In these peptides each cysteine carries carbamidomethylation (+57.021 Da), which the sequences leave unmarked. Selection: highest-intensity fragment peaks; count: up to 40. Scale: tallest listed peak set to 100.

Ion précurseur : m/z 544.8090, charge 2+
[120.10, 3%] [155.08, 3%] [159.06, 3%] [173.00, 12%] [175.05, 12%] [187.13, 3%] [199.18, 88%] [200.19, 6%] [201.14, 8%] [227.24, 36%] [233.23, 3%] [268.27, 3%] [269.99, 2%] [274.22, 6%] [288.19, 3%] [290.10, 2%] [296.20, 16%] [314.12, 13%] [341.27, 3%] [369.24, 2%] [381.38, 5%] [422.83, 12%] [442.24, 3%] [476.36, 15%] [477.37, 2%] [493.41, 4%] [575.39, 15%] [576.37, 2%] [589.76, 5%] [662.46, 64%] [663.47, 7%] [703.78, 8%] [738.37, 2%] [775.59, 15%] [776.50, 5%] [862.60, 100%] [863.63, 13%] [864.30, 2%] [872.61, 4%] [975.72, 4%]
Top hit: LLSISVWDR (prob. 99%)
Mods: none
Chemical formula: C50H81N13O14
Calculated monoisotopic mass: 1087.6026 Da
Share of listed intensity explained: 83%
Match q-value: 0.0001
From protein: Ribosome-recycling factor (frr, A9W4H6)
Location: 66-74
Organism: Methylorubrum extorquens
Order not shown by the fragments: none
Ion assignments: 175.05 y1; 290.10 y2; 476.36 y3; 575.39 y4; 288.19 y4++; 662.46 y5; 775.59 y6; 862.60 y7; 975.72 y8; 227.24 b2; 314.12 b3; 422.83 y7-H2O++; 296.20 b3-H2O; 199.18 a2; 159.06 immonium W; 477.37 y3 13C; 576.37 y4 13C; 663.47 y5 13C; 776.50 y6 13C; 863.63 y7 13C

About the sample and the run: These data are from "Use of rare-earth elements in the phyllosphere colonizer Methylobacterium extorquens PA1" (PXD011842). This sample is of Methylorubrum extorquens PA1 origin. The digesting enzyme was trypsin. Instrument = Orbitrap Fusion; fragmentation = HCD. Fragments were measured at unit resolution, so match them within 0.5 m/z.